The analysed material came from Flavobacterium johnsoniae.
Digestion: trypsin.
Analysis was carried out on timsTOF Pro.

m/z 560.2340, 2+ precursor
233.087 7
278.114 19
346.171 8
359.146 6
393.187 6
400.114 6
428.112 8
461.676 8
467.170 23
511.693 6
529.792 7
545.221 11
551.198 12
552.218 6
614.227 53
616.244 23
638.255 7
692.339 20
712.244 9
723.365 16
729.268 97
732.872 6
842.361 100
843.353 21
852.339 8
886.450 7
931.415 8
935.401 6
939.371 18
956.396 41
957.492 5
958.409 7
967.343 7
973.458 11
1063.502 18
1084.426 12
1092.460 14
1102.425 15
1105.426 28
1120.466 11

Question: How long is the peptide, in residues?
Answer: Number of residues: 8.

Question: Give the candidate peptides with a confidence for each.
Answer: YNIDFC[Carbamidomethyl]C[Carbamidomethyl]K
How sure: 99%

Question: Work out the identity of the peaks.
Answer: 278.114 -> b2, 467.170 -> y3, 712.244 -> y5-NH3, 729.268 -> y5, 842.361 -> y6, 939.371 -> y7-NH3, 956.396 -> y7

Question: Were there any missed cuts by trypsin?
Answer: None.

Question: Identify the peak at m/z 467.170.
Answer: The ion at m/z 467.170 is y3, corresponding to the last 3 residues (CCK), charge 1+.